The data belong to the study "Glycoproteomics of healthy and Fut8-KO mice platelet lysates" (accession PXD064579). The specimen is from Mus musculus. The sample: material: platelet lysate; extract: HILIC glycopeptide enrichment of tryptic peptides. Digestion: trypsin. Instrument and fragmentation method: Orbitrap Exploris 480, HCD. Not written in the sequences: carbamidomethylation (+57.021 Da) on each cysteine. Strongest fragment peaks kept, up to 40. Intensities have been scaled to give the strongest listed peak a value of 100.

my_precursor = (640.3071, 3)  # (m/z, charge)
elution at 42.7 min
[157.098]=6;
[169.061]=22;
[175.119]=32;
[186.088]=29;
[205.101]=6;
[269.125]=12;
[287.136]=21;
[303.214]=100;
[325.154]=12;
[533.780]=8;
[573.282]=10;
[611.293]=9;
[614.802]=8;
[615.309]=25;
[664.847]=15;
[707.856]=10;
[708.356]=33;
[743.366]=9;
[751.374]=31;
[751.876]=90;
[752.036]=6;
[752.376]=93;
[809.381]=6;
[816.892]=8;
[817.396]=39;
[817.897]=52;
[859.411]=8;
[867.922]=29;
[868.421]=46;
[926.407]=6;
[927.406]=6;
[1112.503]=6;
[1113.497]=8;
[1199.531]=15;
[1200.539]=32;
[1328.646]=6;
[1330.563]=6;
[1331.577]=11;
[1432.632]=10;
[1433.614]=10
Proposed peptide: ANTMSSVYAESFRGDKR [high, 90%]
Elemental formula: C80H127N25O28S; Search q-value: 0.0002; Protein: Integrin alpha-IIb (Itga2b, Q9QUM0); Residues: 179-195
Peak identities: 175.119 -> y1 | 303.214 -> y2 | 614.802 -> y10 2+ | 707.856 -> y12 2+ | 751.374 -> y13 2+ | 816.892 -> y14 2+ | 186.088 -> b2 | 287.136 -> b3 | 169.061 -> b2-NH3 | 269.125 -> b3-H2O